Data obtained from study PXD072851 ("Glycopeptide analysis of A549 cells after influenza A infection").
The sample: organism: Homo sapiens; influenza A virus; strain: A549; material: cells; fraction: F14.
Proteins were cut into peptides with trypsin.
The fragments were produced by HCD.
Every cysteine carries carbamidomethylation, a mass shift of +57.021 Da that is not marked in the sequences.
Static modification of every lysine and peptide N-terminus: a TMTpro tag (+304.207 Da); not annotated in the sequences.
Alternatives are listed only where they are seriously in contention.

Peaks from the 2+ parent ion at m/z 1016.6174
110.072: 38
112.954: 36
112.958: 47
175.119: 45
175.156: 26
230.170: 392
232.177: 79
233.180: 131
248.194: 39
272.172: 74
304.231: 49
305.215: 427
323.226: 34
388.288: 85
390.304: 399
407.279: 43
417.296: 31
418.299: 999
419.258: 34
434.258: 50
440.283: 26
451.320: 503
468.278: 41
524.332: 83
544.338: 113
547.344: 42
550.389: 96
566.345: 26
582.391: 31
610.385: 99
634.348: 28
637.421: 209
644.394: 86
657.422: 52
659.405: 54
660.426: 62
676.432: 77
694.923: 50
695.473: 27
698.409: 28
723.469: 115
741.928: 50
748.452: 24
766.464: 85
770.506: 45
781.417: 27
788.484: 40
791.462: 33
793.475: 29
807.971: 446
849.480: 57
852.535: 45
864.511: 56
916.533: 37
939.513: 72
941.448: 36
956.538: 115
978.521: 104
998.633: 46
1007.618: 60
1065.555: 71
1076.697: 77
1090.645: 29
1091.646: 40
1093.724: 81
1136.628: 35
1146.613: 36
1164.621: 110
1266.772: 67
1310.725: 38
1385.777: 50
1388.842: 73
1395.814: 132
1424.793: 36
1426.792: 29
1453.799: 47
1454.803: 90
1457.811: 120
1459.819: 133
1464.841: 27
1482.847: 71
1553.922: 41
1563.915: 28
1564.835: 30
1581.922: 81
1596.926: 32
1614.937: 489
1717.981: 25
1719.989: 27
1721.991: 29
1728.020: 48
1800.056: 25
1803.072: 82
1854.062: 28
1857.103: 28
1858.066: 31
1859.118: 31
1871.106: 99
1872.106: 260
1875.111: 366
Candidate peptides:
  LPEKW[Trp->Kynurenin]ESVK (90%)
Modified residues: oxidation to kynurenine on W5
Calculated monoisotopic mass: 2031.2186 Da
Precursor mass error: +0.8 ppm
Share of listed intensity explained: 54%
Backbone bonds with an ion: 7 of 8
Protein match: Ribosomal L1 domain-containing protein 1 (RSL1D1, O76021)
Position in protein: 241-249
Organism: Homo sapiens
Precursor neutral mass: 2031.220 Da
What each peak is:
305.215,intact tag
390.304,a1
418.299,b1
451.320,y1
550.389,y2
637.421,y3
644.394,b3
659.405,int. PEK
694.923,y6^2+
698.409,b6^2+
741.928,b7^2+
748.452,y4-H2O
766.464,y4
791.462,b8^2+
807.971,y8^2+
849.480,int. PEKW[Trp->Kynurenin]
939.513,y5-NH3
956.538,y5
978.521,int. PEKW[Trp->Kynurenin]E
1007.618,parent-H2O^2+
1065.555,int. PEKW[Trp->Kynurenin]ES
1076.697,b4
1266.772,b5
1388.842,y6
1395.814,b6
1464.841,b7-H2O
1482.847,b7
1553.922,a8
1563.915,b8-H2O
1581.922,b8
1596.926,y8-H2O
1614.937,y8